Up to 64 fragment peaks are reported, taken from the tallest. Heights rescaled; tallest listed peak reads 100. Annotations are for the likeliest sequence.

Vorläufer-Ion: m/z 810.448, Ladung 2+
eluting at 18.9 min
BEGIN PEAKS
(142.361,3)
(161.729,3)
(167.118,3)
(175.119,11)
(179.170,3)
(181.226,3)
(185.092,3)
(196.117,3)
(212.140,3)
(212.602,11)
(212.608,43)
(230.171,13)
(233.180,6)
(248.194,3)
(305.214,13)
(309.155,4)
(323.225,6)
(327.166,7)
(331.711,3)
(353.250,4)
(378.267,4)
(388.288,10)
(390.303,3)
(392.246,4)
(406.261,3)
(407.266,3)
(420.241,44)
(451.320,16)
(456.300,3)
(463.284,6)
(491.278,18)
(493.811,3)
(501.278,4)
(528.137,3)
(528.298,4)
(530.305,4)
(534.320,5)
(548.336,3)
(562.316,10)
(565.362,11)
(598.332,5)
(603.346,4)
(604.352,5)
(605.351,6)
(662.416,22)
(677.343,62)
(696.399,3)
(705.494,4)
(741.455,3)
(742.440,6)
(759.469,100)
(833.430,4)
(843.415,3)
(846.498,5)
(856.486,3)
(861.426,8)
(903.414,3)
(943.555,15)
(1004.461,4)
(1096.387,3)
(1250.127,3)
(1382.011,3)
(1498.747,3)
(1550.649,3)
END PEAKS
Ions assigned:
m/z 451.32: y1 +K[+304.2071]
m/z 565.36: y2 +N
m/z 662.42: y3 +P
m/z 759.47: y4 +P
m/z 846.50: y5 +S
m/z 943.56: y6 +P
m/z 420.24: b1 +[+304.2071]-D
m/z 491.28: b2 +A
m/z 562.32: b3 +A
m/z 677.34: b4 +D
m/z 861.43: b6 +PS
m/z 548.34: y2-17
m/z 741.46: y4-18
m/z 742.44: y4-17
m/z 843.42: b6-18
m/z 392.25: a1
m/z 463.28: a2
m/z 534.32: a3
m/z 833.43: a6
m/z 185.09: internal PS
m/z 309.16: internal PPN
m/z 305.21: whole tag
Proposed peptide: [+304.2071]-DAADPSPPNK[+304.2071]
Est. probability: 99%
Theoretical neutral mass: 1618.8812 Da; Explained intensity: 62%; Bonds covered: 9 of 9; Protein match: WW domain-containing adaptor with coiled-coil (Wac, A0ABZ3NNR9); Position in protein: 48-57; Neutral mass: 1618.881 Da

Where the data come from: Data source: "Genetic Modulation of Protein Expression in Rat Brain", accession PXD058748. The sample derives from Rattus norvegicus. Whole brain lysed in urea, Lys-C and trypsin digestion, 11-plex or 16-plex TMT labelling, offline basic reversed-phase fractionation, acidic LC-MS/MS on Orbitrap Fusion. Sample details: material: whole brain. The sample was digested using trypsin. MS2 spectra: HCD, acquired on Orbitrap Fusion.